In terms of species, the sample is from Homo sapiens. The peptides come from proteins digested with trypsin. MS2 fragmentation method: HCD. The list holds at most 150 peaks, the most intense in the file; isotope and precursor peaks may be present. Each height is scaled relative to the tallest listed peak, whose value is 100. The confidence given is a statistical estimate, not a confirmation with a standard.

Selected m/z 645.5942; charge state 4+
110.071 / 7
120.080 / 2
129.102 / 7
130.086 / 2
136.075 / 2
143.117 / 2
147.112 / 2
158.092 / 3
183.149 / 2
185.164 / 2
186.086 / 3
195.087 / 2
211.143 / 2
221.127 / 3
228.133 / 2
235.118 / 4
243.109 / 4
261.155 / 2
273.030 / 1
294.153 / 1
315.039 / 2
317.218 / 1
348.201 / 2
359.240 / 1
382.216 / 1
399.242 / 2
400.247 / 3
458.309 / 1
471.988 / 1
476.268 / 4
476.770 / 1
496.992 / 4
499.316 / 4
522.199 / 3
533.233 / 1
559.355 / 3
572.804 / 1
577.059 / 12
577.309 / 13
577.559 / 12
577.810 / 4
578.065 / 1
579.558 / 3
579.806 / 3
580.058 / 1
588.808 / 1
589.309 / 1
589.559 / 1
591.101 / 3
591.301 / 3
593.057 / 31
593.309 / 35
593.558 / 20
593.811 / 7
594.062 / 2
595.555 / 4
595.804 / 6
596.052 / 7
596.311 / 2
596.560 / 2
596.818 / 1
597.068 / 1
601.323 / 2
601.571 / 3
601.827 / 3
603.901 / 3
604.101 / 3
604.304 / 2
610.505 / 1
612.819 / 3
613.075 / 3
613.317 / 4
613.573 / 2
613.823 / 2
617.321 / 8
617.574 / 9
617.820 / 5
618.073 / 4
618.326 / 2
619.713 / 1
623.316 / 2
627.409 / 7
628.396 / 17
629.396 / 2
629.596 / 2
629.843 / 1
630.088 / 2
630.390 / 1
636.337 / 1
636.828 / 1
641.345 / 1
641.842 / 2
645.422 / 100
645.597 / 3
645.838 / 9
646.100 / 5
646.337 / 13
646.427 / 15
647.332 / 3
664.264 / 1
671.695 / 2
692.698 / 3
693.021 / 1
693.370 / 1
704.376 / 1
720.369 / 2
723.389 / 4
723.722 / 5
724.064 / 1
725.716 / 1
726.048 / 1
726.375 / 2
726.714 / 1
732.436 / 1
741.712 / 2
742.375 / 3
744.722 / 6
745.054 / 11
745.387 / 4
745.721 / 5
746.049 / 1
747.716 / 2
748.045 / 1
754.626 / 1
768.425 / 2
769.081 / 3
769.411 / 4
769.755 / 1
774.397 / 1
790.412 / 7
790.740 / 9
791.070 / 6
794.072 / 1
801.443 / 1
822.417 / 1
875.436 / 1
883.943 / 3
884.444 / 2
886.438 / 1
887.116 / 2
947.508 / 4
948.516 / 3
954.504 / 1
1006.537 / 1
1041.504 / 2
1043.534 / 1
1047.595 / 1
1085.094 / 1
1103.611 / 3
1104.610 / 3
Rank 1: IPHGVSGVQDRM[+15.9949]SVIWERGVVGGK (confidence 0.90)
Mods: oxidation on M12
Elemental formula: C112H183N35O33S
Share of listed intensity explained: 33%
Cleavages seen: 9 of 23
From protein: Dihydropyrimidinase-related protein 5 (DPYSL5, Q9BPU6)
Location: 344-367
Protein's organism: Homo sapiens
Measured neutral mass: 2578.348 Da
Order taken from the database: S6-M12, S13-W16, E17-V21
Marked peaks:
ion	m/z
immonium H	110.071
y1-H2O	129.102
y1-NH3	130.086
y1	147.112
a2	183.149
b2	211.143
y3	261.155
b3	348.201
y22++++	593.057
y22++++ M+1	593.309
y22++++ M+2	593.558
y22++++ M+3	593.811
y23++++	617.321
y23++++ M+1	617.574
y23++++ M+2	617.820
y23++++ M+3	618.073
parent-CH4SO++++	629.596
parent-CH4SO++++ M+1	629.843
parent-NH3++++	641.345
parent++++	645.597
b12++	647.332
y19+++	692.698
y20+++	725.716
y20+++ M+1	726.048
y20+++ M+2	726.375
y20+++ M+3	726.714
y21+++	744.722
y21+++ M+1	745.054
y21+++ M+2	745.387
y21+++ M+3	745.721
y22+++	790.412
y22+++ M+1	790.740
y22+++ M+2	791.070
y8	801.443